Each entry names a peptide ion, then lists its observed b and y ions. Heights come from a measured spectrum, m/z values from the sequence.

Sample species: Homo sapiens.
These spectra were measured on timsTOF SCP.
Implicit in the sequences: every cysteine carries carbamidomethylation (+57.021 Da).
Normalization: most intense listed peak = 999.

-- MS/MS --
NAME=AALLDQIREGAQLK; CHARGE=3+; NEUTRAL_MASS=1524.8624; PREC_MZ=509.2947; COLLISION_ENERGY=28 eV
|M/Z|Abundance|ion|
|-----|-----|-----|
|260.1969|337|y(2)|
|401.2325|791|y(7)^2|
|516.3140|582|y(5)|
|521.8038|815|y(9)^2|
|579.3173|999|y(10)^2|
|635.8593|607|y(11)^2|
|645.3566|270|y(6)|
|692.4014|932|y(12)^2|
|727.9199|760|y(13)^2|

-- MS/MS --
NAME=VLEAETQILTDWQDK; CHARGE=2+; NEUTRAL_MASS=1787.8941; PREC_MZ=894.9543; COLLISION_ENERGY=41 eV
|M/Z|Abundance|ion|
|-----|-----|-----|
|342.2024|744|b(3)|
|390.1983|489|y(3)|
|413.2395|496|b(4)|
|542.2820|376|b(5)|
|576.2776|510|y(4)|
|643.3297|638|b(6)|
|691.3046|496|y(5)|
|771.3883|999|b(7)|
|792.3522|453|y(6)|
|884.4724|567|b(8)|
|905.4363|680|y(7)|
|1018.5204|595|y(8)|
|1098.6041|482|b(10)|
|1247.6266|397|y(10)|
|1376.6692|276|y(11)|

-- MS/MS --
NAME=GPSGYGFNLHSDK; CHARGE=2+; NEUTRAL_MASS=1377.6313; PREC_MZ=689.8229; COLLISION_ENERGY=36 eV
|M/Z|Abundance|ion|
|-----|-----|-----|
|242.1135|694|b(3)|
|299.1350|623|b(4)|
|349.1718|701|y(3)|
|462.1983|680|b(5)|
|486.2307|999|y(4)|
|519.2198|645|b(6)|
|599.3148|808|y(5)|
|666.2882|142|b(7)|
|713.3577|425|y(6)|
|860.4261|843|y(7)|
|893.4152|503|b(9)|
|917.4476|786|y(8)|
|1030.4741|723|b(10)|
|1080.5109|858|y(9)|
|1117.5061|283|b(11)|
|1137.5323|418|y(10)|
|1224.5643|404|y(11)|

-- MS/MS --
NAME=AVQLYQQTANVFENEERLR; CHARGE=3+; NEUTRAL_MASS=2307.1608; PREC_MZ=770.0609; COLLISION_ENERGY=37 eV
|M/Z|Abundance|ion|
|-----|-----|-----|
|299.1714|820|b(3)|
|412.2554|657|b(4)|
|473.2411|803|y(7)^2|
|575.3188|504|b(5)|
|596.3094|623|y(9)^2|
|653.3309|930|y(10)^2|
|688.8495|965|y(11)^2|
|739.3734|905|y(12)^2|
|803.4026|999|y(13)^2|
|867.4319|589|y(14)^2|
|945.4749|512|y(7)|
|948.9636|649|y(15)^2|
|1005.5056|760|y(16)^2|
|1069.5349|939|y(17)^2|

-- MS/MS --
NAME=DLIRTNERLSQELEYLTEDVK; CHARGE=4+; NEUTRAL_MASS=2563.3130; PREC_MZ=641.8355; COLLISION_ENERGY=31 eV
|M/Z|Abundance|ion|
|-----|-----|-----|
|361.2082|809|y(3)|
|434.2266|642|y(7)^2|
|490.2508|583|y(4)|
|591.2985|999|y(5)|
|599.8306|642|b(10)^2|
|663.8599|817|b(11)^2|
|704.3825|620|y(6)|
|728.3812|452|b(12)^2|
|849.4445|912|b(14)^2|
|867.4458|569|y(7)|
|930.9761|715|b(15)^2|